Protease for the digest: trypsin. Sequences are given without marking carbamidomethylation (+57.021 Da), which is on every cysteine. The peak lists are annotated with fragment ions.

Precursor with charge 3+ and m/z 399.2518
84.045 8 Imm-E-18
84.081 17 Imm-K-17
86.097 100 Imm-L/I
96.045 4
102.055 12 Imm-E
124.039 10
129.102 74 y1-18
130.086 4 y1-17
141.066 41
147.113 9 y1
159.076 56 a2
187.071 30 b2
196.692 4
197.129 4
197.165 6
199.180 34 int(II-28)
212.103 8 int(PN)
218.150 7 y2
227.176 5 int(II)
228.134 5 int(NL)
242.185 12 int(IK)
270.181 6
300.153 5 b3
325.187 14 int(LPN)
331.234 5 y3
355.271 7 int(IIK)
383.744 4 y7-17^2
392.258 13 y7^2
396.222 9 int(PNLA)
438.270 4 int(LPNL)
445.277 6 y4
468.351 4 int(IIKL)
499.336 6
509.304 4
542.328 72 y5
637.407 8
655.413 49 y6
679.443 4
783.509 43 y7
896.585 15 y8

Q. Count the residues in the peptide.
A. It contains 11 residues.

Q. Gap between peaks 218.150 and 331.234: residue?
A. The observed gap, 113.084, agrees with the residue mass of leucine or isoleucine (L/I), 113.084.

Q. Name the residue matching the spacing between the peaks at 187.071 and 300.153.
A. The distance between the peaks is 113.082, which fits the residue mass of leucine or isoleucine (L/I), 113.084.

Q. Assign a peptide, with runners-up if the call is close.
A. GEIIKLPNLAK
ID confidence: near certain, 99%
Could also be: none in contention

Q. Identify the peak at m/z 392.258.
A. The ion observed at m/z 392.258 is y7^2. It represents the last 7 residues (KLPNLAK), charge 2+.

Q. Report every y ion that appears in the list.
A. y1, y2, y3, y4, y5, y6, y7 and y8.

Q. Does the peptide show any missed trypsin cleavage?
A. 1, on the C-terminal side of K5.